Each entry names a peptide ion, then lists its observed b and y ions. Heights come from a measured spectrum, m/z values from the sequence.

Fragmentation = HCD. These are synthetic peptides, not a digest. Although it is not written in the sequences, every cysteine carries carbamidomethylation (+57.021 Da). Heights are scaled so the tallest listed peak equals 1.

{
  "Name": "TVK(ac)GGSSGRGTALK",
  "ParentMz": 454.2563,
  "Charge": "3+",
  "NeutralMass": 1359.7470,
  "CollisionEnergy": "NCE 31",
  "mass_to_charge": [147.113,201.123,260.197,331.234,371.229,438.749,467.259,489.303,495.770,580.823,630.357,702.426,789.458,876.490,933.511,990.533],
  "rel": [0.19,0.13,0.07,0.02,0.04,0.02,0.07,0.01,0.58,1.00,0.05,0.03,0.03,0.02,0.06,0.14],
  "assignment": ["y(1)","b(2)","y(2)","y(3)","b(3)","y(9)++","y(10)++","y(5)","y(11)++","y(12)++","y(13)++","y(7)","y(8)","y(9)","y(10)","y(11)"]
}

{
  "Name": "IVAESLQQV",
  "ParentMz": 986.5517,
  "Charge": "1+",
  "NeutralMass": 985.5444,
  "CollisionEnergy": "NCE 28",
  "mass_to_charge": [118.086,213.160,246.145,284.197,374.203,413.239,487.287,500.271,574.320,613.356,703.362,741.414,774.399,869.473],
  "rel": [0.05,0.34,0.47,0.36,0.72,0.47,0.20,1.00,0.19,0.91,0.10,0.89,0.22,0.73],
  "assignment": ["y(1)","b(2)","y(2)","b(3)","y(3)","b(4)","y(4)","b(5)","y(5)","b(6)","y(6)","b(7)","y(7)","b(8)"]
}

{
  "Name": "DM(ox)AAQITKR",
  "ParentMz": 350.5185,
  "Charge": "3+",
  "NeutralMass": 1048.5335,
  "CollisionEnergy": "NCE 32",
  "mass_to_charge": [175.119,202.634,259.176,263.070,303.214,323.206,334.107,358.724,394.243,404.262,405.144,517.346,645.404,716.441,787.478],
  "rel": [0.59,0.07,0.02,0.10,0.38,0.04,0.09,0.20,0.09,1.00,0.04,0.54,0.27,0.08,0.01],
  "assignment": ["y(1)","y(3)++","y(4)++","b(2)","y(2)","y(5)++","b(3)","y(6)++","y(7)++","y(3)","b(4)","y(4)","y(5)","y(6)","y(7)"]
}

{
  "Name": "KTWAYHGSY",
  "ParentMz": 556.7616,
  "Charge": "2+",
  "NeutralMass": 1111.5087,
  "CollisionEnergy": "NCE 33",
  "mass_to_charge": [182.081,230.150,269.113,326.135,394.198,416.229,422.709,463.194,466.225,487.266,626.257,650.330,697.294,787.389,844.410,883.373,931.442,984.421],
  "rel": [0.43,0.17,0.19,0.06,0.26,0.04,0.31,1.00,0.28,0.06,0.41,0.24,0.39,0.19,0.06,0.74,0.04,0.70],
  "assignment": ["y(1)","b(2)","y(2)","y(3)","b(6)++","b(3)","b(7)++","y(4)","b(8)++","b(4)","y(5)","b(5)","y(6)","b(6)","b(7)","y(7)","b(8)","y(8)"]
}

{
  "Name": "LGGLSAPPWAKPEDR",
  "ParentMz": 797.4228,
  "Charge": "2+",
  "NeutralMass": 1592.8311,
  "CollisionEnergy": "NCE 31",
  "mass_to_charge": [171.113,175.119,228.134,290.146,499.287,499.756,516.241,548.283,583.801,644.336,683.859,715.373,740.881,901.453,998.505,1095.558,1166.595,1253.627],
  "rel": [0.05,0.22,0.12,0.09,0.06,0.09,0.24,0.89,0.05,0.11,0.04,0.07,0.04,0.10,0.26,1.00,0.13,0.19],
  "assignment": ["b(2)","y(1)","b(3)","y(2)","b(6)","y(8)++","y(4)","y(9)++","y(10)++","y(5)","y(12)++","y(6)","y(14)++","y(7)","y(8)","y(9)","y(10)","y(11)"]
}

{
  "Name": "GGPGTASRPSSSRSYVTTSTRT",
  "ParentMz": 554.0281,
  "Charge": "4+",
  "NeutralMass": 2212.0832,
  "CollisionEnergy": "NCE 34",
  "mass_to_charge": [115.050,120.066,212.103,269.124,464.246,565.294,591.634,615.313,643.316,648.996,666.342,668.003,700.354,765.381],
  "rel": [0.02,0.03,0.03,0.02,0.03,0.03,0.07,0.24,0.04,0.33,0.05,1.00,0.14,0.09],
  "assignment": ["b(2)","y(1)","b(3)","b(4)","y(4)","y(5)","y(16)+++","y(17)+++","b(14)++","y(18)+++","y(6)","y(19)+++","y(20)+++","y(14)++"]
}

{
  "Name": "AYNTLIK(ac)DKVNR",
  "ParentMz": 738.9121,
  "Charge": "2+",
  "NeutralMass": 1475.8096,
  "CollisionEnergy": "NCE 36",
  "mass_to_charge": [175.119,235.108,289.162,349.151,388.230,401.233,450.198,457.775,514.317,516.325,564.840,621.862,631.352,703.394,801.458,914.542,1027.626,1128.674,1242.716],
  "rel": [0.14,0.26,0.12,0.12,0.11,0.09,0.15,0.12,0.06,0.59,0.08,0.08,0.39,0.03,0.74,1.00,0.48,0.29,0.25],
  "assignment": ["y(1)","b(2)","y(2)","b(3)","y(3)","y(6)++","b(4)","y(7)++","y(8)++","y(4)","y(9)++","y(10)++","y(5)","y(11)++","y(6)","y(7)","y(8)","y(9)","y(10)"]
}

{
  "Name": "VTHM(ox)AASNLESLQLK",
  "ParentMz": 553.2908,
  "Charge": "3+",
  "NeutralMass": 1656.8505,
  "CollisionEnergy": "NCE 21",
  "mass_to_charge": [147.113,201.123,260.197,294.689,314.150,357.666,359.211,388.255,414.687,415.753,471.229,472.774,485.218,501.340,516.290,535.750,556.255,579.266,588.372,627.292,635.808,699.838,714.324,717.414,729.375,756.380,779.898,828.367,830.498,941.451,944.541,1031.573],
  "rel": [0.05,0.01,0.09,0.03,0.05,0.03,0.04,0.08,0.31,0.17,0.65,0.06,0.01,0.14,0.05,0.31,0.04,0.07,0.99,0.17,0.01,0.04,0.09,1.00,0.01,0.03,0.01,0.37,0.16,0.09,0.04,0.03],
  "assignment": ["y(1)","b(2)","y(2)","y(5)++","b(6)++","b(7)++","y(6)++","y(3)","b(8)++","y(7)++","b(9)++","y(8)++","b(4)","y(4)","y(9)++","b(10)++","b(5)","b(11)++","y(5)","b(6)","b(12)++","b(13)++","b(7)","y(6)","y(13)++","b(14)++","y(14)++","b(8)","y(7)","b(9)","y(8)","y(9)"]
}

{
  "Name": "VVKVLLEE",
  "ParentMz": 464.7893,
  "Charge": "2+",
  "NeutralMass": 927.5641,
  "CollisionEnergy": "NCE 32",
  "mass_to_charge": [148.060,199.144,270.199,277.103,327.239,390.187,426.307,503.271,539.392,602.340,652.476,730.435,781.518,829.503],
  "rel": [1.00,0.26,0.03,0.17,0.16,0.07,0.19,0.08,0.33,0.02,0.23,0.72,0.04,0.17],
  "assignment": ["y(1)","b(2)","b(5)++","y(2)","b(3)","y(3)","b(4)","y(4)","b(5)","y(5)","b(6)","y(6)","b(7)","y(7)"]
}

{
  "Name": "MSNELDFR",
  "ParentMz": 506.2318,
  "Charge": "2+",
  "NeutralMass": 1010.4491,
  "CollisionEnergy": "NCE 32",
  "mass_to_charge": [175.119,219.080,322.187,333.123,437.214,462.165,550.298,679.341,793.384,880.416],
  "rel": [0.09,0.16,1.00,0.04,0.26,0.04,0.30,0.24,0.57,0.86],
  "assignment": ["y(1)","b(2)","y(2)","b(3)","y(3)","b(4)","y(4)","y(5)","y(6)","y(7)"]
}

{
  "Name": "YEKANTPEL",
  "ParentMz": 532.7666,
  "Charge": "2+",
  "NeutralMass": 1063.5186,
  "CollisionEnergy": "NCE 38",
  "mass_to_charge": [132.102,261.145,293.113,354.172,358.197,402.698,421.208,459.245,492.245,606.288,707.336,772.420,804.389,901.463,933.431],
  "rel": [1.00,0.15,0.46,0.11,1.00,0.05,0.14,0.08,0.44,0.33,0.60,0.21,0.04,0.04,0.06],
  "assignment": ["y(1)","y(2)","b(2)","b(6)++","y(3)","b(7)++","b(3)","y(4)","b(4)","b(5)","b(6)","y(7)","b(7)","y(8)","b(8)"]
}